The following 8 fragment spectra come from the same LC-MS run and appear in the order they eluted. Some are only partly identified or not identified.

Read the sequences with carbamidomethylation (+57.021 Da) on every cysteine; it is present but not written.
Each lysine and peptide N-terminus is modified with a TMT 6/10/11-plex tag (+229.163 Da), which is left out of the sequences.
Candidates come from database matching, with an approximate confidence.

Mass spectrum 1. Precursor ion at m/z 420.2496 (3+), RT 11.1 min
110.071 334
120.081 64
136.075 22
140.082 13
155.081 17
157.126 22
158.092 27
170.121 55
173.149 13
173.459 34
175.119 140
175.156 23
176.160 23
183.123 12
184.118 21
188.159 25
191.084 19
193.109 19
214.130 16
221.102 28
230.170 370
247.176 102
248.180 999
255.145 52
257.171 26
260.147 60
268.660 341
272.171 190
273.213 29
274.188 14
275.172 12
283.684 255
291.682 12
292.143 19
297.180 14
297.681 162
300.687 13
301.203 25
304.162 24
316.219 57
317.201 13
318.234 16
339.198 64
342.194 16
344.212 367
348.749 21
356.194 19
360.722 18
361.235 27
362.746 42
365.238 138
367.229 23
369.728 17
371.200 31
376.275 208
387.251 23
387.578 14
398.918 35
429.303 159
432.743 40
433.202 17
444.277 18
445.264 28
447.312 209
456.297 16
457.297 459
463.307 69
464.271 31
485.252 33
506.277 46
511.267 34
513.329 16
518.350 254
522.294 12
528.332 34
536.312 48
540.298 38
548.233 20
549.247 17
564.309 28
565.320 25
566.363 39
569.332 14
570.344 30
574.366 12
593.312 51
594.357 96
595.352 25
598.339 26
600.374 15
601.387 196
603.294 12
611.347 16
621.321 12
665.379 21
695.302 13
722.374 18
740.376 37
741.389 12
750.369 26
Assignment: NLHM(ox)AAK
Reliability: near certain
Modified residues: oxidation on M4
Molecular formula: C49[13C]8H97N13[15N]2O14S
Peak identities:
immonium H 110.071
whole tag 230.170
b3 2+ 297.681
a1 316.219
b1 344.212
b4 2+ 371.200
y1 376.275
prec-CH4SO 3+ 398.918
a2 429.303
y2 447.312
b2 457.297
y3 518.350
a3 566.363
b3 594.357
y4-CH4SO 601.387
y4 665.379
b4 741.389

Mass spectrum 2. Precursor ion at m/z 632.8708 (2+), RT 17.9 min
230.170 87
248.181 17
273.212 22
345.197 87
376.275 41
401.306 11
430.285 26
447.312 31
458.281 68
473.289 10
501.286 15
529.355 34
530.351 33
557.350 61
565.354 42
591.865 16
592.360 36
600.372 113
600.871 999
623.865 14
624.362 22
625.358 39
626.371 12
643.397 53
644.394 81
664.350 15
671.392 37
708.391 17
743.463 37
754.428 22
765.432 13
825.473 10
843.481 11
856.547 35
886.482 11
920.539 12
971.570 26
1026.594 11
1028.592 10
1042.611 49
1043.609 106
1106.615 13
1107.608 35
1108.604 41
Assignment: DLVNM(ox)AK
Reliability: near certain
Modified residues: oxidation on M5
Molecular formula: C49[13C]8H99N11[15N]2O16S
Peak identities:
whole tag 230.170
b1 345.197
y1 376.275
a2 430.285
y2 447.312
b2 458.281
a3 529.355
y3-CH4SO 530.351
b3 557.350
prec-CH4SO 2+ 600.871
prec-H2O 2+ 623.865
prec-NH3 2+ 624.362
a4 643.397
y4-CH4SO 644.394
b4 671.392
y4 708.391
y5-CH4SO 743.463
b5-CH4SO 754.428
y6-CH4SO 856.547
y6 920.539

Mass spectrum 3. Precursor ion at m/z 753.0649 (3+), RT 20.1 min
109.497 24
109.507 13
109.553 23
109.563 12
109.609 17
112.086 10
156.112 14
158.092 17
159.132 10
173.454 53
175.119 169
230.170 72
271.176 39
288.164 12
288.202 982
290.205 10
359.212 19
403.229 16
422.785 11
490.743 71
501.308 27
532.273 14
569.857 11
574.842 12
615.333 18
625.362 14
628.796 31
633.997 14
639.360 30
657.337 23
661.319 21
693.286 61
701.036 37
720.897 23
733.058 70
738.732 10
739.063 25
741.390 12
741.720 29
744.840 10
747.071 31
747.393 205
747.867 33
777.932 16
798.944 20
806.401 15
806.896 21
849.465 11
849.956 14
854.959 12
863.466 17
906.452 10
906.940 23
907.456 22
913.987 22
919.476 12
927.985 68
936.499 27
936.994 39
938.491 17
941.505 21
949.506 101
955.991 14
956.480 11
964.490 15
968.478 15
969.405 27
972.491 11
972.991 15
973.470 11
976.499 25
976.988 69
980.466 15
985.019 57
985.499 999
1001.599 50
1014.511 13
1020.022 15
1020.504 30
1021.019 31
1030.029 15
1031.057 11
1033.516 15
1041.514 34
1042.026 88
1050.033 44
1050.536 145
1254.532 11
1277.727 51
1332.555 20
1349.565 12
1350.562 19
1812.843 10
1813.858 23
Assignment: EKGVEFEYREEDLR
Reliability: near certain
Modified residues: only the fixed ones
Molecular formula: C94[13C]8H159N23[15N]2O32
Peak identities:
immonium R-NH3 112.086
y1-NH3 158.092
y1 175.119
whole tag 230.170
y2-NH3 271.176
y2 288.202
b1 359.212
y3 403.229
y7 2+ 490.743
b5 2+ 501.308
y4 532.273
b6 2+ 574.842
y9 2+ 628.796
b7 2+ 639.360
y5 661.319
b8 2+ 720.897
prec-H2O 3+ 747.071
prec-NH3 3+ 747.393
b9 2+ 798.944
b10-NH3 2+ 854.959
b10 2+ 863.466
b11-NH3 2+ 919.476
b11 2+ 927.985
b12-H2O 2+ 976.499
b12-NH3 2+ 976.988
y7 980.466
b12 2+ 985.499
b5 1001.599
b13-NH3 2+ 1033.516
b13 2+ 1042.026
b7 1277.727

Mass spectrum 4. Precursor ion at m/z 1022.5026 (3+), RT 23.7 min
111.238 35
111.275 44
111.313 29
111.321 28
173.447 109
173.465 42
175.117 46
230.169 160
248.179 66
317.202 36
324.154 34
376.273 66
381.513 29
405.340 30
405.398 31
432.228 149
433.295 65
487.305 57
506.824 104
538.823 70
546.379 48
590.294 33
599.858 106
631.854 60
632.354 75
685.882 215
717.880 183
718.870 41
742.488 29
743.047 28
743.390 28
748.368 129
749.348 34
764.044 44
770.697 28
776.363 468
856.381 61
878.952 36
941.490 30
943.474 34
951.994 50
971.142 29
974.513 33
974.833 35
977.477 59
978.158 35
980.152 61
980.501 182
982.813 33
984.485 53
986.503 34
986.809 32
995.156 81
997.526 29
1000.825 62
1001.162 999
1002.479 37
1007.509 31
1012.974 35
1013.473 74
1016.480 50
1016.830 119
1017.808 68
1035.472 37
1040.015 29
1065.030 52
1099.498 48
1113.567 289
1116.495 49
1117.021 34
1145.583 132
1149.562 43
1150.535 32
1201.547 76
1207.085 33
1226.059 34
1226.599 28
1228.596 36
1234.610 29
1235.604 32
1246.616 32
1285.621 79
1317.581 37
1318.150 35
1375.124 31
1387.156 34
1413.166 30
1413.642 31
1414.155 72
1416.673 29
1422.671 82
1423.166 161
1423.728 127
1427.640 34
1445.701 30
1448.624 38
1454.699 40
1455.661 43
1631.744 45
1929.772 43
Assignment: SDTGGEPPEFGAAADGDADRNM(ox)ILGK
Reliability: very likely
Modified residues: oxidation on M22
Molecular formula: C123[13C]8H207N33[15N]2O47S
Peak identities:
whole tag 230.169
b1 317.202
EPP internal 324.154
y1 376.273
b2 432.228
y2 433.295
y7-CH4SO 2+ 506.824
y7 2+ 538.823
y3 546.379
b4 590.294
y9-CH4SO 2+ 599.858
y9 2+ 631.854
y9 2+ 13C 632.354
y11-CH4SO 2+ 685.882
y11 2+ 717.880
a6 748.368
b6 776.363
prec-CH4SO 3+ 1001.162
prec-H2O 3+ 1016.480
prec-NH3 3+ 1016.830
y18-NH3 2+ 1040.015
b9 1099.498
y20-CH4SO 2+ 1113.567
y20 2+ 1145.583
y25 2+ 1375.124
b13-H2O 1427.640
b15 1631.744

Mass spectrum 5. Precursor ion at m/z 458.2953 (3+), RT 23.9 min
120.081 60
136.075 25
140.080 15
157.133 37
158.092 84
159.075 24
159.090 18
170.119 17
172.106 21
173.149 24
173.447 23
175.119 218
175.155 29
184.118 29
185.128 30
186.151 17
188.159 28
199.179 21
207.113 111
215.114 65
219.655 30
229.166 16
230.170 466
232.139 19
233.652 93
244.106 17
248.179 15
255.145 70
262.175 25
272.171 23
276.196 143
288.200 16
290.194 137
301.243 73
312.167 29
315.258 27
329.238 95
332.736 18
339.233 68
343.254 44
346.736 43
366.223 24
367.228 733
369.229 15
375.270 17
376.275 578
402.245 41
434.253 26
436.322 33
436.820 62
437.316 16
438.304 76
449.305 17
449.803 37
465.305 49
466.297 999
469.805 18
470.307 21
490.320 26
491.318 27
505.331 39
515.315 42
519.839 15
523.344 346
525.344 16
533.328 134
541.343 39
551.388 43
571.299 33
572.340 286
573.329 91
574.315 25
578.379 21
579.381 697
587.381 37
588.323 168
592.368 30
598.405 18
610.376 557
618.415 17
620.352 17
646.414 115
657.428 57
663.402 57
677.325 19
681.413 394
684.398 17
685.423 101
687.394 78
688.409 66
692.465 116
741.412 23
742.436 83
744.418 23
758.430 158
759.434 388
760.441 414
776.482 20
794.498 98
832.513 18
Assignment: HVLLASFK
Reliability: near certain
Modified residues: only the fixed ones
Molecular formula: C60[13C]8H111N13[15N]2O14
Peak identities:
immonium F 120.081
LA-CO internal 157.133
AS internal 159.075
b1 2+ 184.118
LA internal 185.128
whole tag 230.170
b2 2+ 233.652
y2 2+ 262.175
b3 2+ 290.194
a1 339.233
b4 2+ 346.736
b1 367.228
y1 376.275
a2 438.304
b2 466.297
y2-H2O 505.331
y2 523.344
a3 551.388
b3 579.381
y3-H2O 592.368
y3 610.376
y4-H2O 663.402
y4 681.413
b4 692.465
y5-H2O 776.482
y5 794.498

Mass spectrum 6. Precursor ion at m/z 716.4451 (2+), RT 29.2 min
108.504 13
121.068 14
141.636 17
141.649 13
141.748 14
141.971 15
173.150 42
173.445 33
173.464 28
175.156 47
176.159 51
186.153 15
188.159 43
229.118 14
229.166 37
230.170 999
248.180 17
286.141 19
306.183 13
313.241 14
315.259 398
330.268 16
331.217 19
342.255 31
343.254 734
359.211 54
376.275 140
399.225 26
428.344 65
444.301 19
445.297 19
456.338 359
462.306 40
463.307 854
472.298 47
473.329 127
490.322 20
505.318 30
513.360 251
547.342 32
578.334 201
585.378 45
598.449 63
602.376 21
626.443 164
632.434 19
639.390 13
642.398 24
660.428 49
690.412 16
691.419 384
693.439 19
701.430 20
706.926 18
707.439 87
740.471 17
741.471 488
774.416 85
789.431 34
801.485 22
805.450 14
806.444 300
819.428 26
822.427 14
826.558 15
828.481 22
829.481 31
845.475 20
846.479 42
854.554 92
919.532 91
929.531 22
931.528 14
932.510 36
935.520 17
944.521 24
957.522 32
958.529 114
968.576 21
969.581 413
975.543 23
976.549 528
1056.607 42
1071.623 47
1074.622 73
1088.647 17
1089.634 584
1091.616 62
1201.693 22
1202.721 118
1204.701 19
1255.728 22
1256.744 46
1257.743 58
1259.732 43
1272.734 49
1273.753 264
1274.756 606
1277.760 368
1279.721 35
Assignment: IIGIDIDSK
Reliability: near certain
Modified residues: only the fixed ones
Molecular formula: C59[13C]8H116N12[15N]2O19
Peak identities:
ID internal 229.118
whole tag 230.170
GID internal 286.141
a1 315.259
b1 343.254
y1 376.275
IGID internal 399.225
a2 428.344
y2-H2O 445.297
b2 456.338
y2 463.307
b3 513.360
y3 578.334
a4 598.449
b4 626.443
y4 691.419
prec-H2O 2+ 707.439
b5 741.471
y5 806.444
a6 826.558
b6 854.554
y6 919.532
b7 969.581
y7 976.549
b8 1056.607
y8-H2O 1071.623
y8 1089.634

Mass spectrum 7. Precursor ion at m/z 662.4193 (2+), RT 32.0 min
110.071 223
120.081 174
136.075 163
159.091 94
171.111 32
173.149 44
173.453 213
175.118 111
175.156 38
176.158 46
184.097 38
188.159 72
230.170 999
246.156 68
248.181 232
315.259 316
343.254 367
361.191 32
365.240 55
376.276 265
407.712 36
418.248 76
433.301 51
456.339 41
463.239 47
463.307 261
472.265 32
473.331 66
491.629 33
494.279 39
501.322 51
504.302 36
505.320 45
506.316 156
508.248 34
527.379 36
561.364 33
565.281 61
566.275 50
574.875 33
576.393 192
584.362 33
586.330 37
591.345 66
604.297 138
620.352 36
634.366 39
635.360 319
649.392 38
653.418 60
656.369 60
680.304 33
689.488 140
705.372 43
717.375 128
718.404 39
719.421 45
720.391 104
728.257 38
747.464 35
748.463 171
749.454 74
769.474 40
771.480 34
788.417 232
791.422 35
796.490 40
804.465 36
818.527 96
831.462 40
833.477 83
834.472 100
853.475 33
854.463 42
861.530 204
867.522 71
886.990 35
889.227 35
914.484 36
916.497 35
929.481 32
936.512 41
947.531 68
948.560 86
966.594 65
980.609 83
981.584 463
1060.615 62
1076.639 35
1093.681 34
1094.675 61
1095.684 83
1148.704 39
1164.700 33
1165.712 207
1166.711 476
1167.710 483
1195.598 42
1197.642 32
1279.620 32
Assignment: IYELLSK
Reliability: toss-up
Could also be: IYEILSK [toss-up]
These differ only by I and L, which have the same mass.
Peak identities (best match):
immonium Y 136.075
whole tag 230.170
a1 315.259
b1 343.254
y1 376.276
y2 463.307
b2 506.316
y3 576.393
b3 635.360
prec-H2O 2+ 653.418
y5 818.527
b5 861.530
b6 948.560
y6 981.584

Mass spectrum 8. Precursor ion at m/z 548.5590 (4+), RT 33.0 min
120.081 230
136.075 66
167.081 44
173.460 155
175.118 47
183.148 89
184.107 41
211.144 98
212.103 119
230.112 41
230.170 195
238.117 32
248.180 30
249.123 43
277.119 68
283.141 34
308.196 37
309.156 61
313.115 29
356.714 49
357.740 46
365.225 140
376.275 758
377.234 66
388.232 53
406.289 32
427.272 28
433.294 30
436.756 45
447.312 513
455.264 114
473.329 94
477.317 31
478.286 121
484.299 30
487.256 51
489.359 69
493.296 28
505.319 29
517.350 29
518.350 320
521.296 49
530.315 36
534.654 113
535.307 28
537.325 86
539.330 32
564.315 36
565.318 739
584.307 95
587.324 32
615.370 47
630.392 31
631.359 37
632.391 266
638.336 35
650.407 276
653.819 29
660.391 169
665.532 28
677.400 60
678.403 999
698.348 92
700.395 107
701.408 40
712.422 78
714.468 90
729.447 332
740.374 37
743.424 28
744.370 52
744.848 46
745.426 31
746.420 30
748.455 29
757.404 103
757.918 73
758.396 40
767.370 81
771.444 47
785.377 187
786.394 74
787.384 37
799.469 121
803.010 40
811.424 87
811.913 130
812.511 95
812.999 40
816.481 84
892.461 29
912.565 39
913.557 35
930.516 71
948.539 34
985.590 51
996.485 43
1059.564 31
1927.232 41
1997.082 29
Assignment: FTSLPPLFENSPNAAK
Reliability: near certain
Modified residues: only the fixed ones
Molecular formula: C96[13C]8H161N21[15N]2O28
Peak identities:
immonium F 120.081
LP-CO internal 183.148
PN-CO internal 184.107
LP internal 211.144
PN internal 212.103
whole tag 230.170
FE-CO internal 249.123
FE internal 277.119
PNA internal 283.141
LPP internal 308.196
y5-NH3 2+ 356.714
y5 2+ 365.225
y1 376.275
b1 377.234
y2 447.312
PPLF internal 455.264
b2 478.286
PLFE internal 487.256
y3 518.350
a3 537.325
b3 565.318
PPLFE internal 584.307
y4-NH3 615.370
y4 632.391
a4 650.407
b4-H2O 660.391
b4 678.403
PPLFEN internal 698.348
y5-NH3 712.422
y5 729.447
y12 2+ 757.404
y6 816.481
y7 930.516
b7 985.590
y8 1059.564

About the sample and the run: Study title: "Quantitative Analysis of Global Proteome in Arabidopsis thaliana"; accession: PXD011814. The biological material was derived from Arabidopsis thaliana. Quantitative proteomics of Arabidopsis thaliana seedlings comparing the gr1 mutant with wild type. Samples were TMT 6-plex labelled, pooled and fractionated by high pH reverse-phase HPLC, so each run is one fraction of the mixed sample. Digestion: trypsin. Instrument: Q Exactive; fragmentation: HCD.